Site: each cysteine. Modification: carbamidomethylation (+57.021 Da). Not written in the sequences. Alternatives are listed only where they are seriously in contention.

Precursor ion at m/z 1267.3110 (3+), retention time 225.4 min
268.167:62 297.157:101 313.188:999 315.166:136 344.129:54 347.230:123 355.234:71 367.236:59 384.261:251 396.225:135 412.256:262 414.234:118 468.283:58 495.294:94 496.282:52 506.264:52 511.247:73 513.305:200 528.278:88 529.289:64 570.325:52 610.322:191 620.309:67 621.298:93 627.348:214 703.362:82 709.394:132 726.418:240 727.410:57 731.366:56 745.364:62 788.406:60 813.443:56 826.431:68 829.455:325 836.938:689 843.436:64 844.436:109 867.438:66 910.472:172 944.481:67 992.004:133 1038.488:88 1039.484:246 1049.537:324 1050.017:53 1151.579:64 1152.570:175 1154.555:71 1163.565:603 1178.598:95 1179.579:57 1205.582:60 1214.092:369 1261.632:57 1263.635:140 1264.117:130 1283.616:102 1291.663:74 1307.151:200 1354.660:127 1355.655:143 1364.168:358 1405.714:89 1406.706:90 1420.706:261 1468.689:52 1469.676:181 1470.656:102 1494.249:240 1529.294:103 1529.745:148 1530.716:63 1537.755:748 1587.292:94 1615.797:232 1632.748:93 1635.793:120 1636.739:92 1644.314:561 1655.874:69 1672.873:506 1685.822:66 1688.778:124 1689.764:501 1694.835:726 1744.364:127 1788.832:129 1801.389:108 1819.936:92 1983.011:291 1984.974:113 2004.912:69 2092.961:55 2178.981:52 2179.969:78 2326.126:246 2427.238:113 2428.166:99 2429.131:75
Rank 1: VVNVTGGVSFLNSVTPMDYFPGLNLEGYPNRDSIK (0.99)
Molecular formula: C171H263N43O53S
Theoretical neutral mass: 3798.8927 Da
Mass error: +4.9 ppm
Backbone bonds with an ion: 23 of 34
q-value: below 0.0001
Source protein: Alpha-aminoadipic semialdehyde synthase, mitochondrial (Aass, Q99K67)
Organism: Mus musculus
Peak assignments: y3 347.230, y7 829.455, y9 1049.537, y11 1291.663, y12 1405.714, y12^2 703.362, y14^2 788.406, y15 1672.873, y15^2 836.938, y16 1819.936, y16^2 910.472, y17 1983.011, y17^2 992.004, y20 2326.126, y20^2 1163.565, y21^2 1214.092, y22^2 1263.635, y23^2 1307.151, y24^2 1364.168, y25^2 1420.706, y26^2 1494.249, y27^2 1537.755, y28^2 1587.292, y29^2 1615.797, y30^2 1644.314, y31^2 1694.835, y32^2 1744.364, y33^2 1801.389, b3 313.188, b4 412.256, b5 513.305, b6 570.325, b7 627.348, b8 726.418, b9 813.443, y20-H2O^2 1154.555, y21-NH3^2 1205.582, y24-NH3^2 1355.655, y30-NH3^2 1635.793, y31-H2O^2 1685.822, b5-H2O 495.294, b5-NH3 496.282, b7-NH3 610.322, b8-NH3 709.394, a4 384.261, precursor-NH3^3 1261.632, int(PGL) 268.167, int(NVT-H2O) 297.157, int(NVT) 315.166, int(PMD) 344.129, int(VNVT) 414.234, y12 M+1 1406.706
Likely co-fragmented peptide: ILQSSSEVGYDAMLGDFVNMVEK (2+), giving b3 355.234, y4 506.264, y5 620.309, y10 1151.579, y13 1468.689, y15 1688.778

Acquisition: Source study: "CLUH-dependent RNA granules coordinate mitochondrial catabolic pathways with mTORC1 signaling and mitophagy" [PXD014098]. This one is from Mus musculus. Proteins extracted in 4% SDS, acetone precipitated, reduced/alkylated, LysC/trypsin digested, SDB-RPS StageTip desalted; Easy nLC 1000 with 50 cm C18 column, 240 min gradient, Q Exactive Plus DDA top10 HCD; MaxQuant LFQ. Sample details: material: primary hepatocytes; genotype: liver-specific Cluh knockout. Proteins were proteolysed with trypsin. Acquired with HCD fragmentation.